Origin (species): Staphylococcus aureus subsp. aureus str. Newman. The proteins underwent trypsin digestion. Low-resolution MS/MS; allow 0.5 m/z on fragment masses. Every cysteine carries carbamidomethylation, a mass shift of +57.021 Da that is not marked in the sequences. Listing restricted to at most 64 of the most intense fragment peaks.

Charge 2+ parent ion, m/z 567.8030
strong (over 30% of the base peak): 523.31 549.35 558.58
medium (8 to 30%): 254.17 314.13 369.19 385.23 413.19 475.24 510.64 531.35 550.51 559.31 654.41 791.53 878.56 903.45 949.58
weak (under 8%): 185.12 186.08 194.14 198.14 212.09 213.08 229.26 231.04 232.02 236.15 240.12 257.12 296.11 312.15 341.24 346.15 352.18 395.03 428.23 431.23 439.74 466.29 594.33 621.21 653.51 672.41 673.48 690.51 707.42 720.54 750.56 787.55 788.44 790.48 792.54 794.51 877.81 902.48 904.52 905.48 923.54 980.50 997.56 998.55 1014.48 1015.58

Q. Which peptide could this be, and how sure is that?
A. NAASHLLSEGK(+8.01) [very high, 99%]

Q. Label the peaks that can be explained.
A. [(212.09, "y2"), (341.24, "y3"), (428.23, "y4"), (654.41, "y6"), (791.53, "y7"), (878.56, "y8"), (439.74, "y8++"), (949.58, "y9"), (475.24, "y9++"), (186.08, "b2"), (257.12, "b3"), (594.33, "b6"), (707.42, "b7"), (794.51, "b8"), (923.54, "b9"), (980.50, "b10"), (523.31, "y5-H2O"), (240.12, "b3-NH3"), (690.51, "b7-NH3"), (558.58, "precursor-H2O++"), (792.54, "y7 M+1")]

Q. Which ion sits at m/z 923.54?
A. Ion: b9. m/z: 923.54. Corresponds to the first 9 residues (NAASHLLSE), charge 1+.

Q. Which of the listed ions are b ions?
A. b2, b3, b6, b7, b8, b9 and b10.

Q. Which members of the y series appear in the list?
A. y2, y3, y4, y6, y7, y8 and y9.